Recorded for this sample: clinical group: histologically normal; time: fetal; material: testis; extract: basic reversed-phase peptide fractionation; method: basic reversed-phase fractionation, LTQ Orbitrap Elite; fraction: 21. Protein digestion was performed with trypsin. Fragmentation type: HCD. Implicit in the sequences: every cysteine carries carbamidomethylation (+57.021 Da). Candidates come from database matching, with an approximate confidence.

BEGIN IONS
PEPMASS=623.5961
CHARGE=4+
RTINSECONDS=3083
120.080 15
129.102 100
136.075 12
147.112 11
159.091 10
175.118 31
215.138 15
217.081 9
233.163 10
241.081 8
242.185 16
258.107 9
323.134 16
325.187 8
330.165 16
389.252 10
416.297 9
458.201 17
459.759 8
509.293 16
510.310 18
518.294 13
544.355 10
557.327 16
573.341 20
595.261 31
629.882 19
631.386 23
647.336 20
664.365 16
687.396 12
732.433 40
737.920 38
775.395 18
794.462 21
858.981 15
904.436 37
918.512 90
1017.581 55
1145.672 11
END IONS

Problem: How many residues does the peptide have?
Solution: Peptide length = 20 residues.

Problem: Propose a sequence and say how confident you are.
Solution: KFLEEQEITDLKVWTSQLKR, probability 99%

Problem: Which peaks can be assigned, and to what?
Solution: y1 = 175.12 | y3 = 416.30 | y4 = 544.36 | y5 = 631.39 | y6 = 732.43 | y7 = 918.51 | y7^2 = 459.76 | y8 = 1017.58 | y8^2 = 509.29 | y9 = 1145.67 | y9^2 = 573.34 | y10^2 = 629.88 | y11^2 = 687.40 | y12^2 = 737.92 | y13^2 = 794.46 | y14^2 = 858.98 | b3 = 389.25 | b4 = 518.29 | b5 = 647.34 | b6 = 775.40 | b7 = 904.44 | internal IT = 215.14 | internal TD = 217.08 | internal LK = 242.19 | internal EQ = 258.11 | internal ITD = 330.17 | imm. F = 120.08 | imm. W = 159.09

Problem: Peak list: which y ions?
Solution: y1, y3, y4, y5, y6, y7, y8, y9, y10, y11, y12, y13 and y14.

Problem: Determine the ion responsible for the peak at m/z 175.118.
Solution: The ion at m/z 175.118 is y1, corresponding to the last residue (R), charge 1+.